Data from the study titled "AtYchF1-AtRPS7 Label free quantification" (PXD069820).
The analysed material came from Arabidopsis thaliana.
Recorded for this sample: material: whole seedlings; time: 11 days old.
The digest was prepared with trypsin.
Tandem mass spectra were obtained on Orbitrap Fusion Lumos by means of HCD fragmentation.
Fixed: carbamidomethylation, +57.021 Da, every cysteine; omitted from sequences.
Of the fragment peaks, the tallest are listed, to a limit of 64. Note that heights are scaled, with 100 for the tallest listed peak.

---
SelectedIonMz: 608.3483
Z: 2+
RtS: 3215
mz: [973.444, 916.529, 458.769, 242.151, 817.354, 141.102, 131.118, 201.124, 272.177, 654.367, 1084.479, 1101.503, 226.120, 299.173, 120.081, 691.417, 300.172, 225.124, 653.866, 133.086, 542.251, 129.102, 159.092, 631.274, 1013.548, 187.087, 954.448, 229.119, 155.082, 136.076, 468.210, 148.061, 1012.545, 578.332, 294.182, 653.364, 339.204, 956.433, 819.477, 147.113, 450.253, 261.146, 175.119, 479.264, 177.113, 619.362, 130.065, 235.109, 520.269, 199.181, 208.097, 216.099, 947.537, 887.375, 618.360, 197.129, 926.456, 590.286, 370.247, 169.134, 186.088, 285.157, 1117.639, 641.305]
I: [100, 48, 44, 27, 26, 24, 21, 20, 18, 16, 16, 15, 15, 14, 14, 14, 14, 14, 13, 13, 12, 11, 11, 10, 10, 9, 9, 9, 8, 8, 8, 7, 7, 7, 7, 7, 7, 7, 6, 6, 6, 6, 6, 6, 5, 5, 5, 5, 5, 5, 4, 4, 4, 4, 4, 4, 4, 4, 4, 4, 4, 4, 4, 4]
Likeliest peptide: LWPQLVQGFK [0.99]
Modified residues: none
Formula: C60H90N14O13
Calculated mass: 1214.6812 Da
Precursor error: +0.7 ppm
Precursor neutral mass: 1214.682 Da
Matched peaks: imm F (120.081) | y(1)-H2O (129.102) | y(1) (147.113) | imm W (159.092) | a(2) (272.177) | int VQG (285.157) | y(2) (294.182) | b(2) (300.172) | int PQL (339.204) | y(8)-NH3++ (450.253) | y(8)++ (458.769) | y(4) (479.264) | y(5) (578.332) | y(6) (691.417) | y(7) (819.477) | y(8) (916.529)